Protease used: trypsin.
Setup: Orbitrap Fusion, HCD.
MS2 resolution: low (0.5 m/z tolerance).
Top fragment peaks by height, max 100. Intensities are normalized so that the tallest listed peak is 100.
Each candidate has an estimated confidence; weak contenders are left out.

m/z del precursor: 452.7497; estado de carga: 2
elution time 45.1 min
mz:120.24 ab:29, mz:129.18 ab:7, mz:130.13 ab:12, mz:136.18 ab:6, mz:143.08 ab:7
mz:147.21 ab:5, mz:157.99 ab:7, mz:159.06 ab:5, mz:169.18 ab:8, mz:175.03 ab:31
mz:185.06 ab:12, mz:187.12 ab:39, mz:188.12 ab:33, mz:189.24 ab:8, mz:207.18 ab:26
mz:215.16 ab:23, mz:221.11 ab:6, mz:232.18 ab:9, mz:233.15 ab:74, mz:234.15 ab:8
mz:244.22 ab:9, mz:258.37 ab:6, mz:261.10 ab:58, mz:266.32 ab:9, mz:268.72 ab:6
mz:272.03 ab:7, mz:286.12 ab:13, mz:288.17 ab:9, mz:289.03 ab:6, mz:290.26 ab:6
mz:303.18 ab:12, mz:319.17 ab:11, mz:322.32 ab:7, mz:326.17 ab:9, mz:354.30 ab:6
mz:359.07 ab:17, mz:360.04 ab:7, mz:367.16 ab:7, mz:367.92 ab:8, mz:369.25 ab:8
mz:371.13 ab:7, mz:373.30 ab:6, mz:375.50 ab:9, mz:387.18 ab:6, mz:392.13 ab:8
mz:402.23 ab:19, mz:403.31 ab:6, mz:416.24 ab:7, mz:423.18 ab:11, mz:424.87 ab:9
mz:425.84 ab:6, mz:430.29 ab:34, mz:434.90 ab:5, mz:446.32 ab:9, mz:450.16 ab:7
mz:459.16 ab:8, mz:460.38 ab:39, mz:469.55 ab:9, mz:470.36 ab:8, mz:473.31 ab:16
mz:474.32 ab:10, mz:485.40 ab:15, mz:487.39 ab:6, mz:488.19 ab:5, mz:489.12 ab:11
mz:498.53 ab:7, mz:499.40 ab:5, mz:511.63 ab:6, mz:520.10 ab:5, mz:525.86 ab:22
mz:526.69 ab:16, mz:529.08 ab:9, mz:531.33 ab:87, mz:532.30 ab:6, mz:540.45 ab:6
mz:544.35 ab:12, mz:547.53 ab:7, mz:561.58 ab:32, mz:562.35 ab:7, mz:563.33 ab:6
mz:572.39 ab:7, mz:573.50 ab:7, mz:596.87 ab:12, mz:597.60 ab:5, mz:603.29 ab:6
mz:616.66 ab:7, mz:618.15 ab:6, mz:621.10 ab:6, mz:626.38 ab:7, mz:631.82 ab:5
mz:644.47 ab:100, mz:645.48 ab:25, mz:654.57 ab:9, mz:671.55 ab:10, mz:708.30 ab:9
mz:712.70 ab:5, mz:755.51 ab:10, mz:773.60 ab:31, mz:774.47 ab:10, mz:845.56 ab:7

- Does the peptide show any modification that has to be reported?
  No, there is none to report.

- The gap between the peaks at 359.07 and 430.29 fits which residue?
  Taking the difference yields 71.22, in agreement with alanine (A), residue mass 71.04.

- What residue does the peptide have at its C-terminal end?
  Arginine (R)

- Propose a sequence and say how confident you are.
  MELTAAIR - 0.99

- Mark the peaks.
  {"y1": 175.03, "y2": 288.17, "y3": 359.07, "y4": 430.29, "y5": 531.33, "y5 2+": 266.32, "y6": 644.47, "y7": 773.60, "b2": 261.10, "y6-H2O": 626.38, "a2": 233.15, "y5 isotope": 532.30, "y6 isotope": 645.48, "y7 isotope": 774.47}

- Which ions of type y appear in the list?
  y1, y2, y3, y4, y5, y6 and y7.

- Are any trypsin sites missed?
  No, none.

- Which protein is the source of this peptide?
  Ribonuclease H (rnhA, A9W185), residues 48 to 55.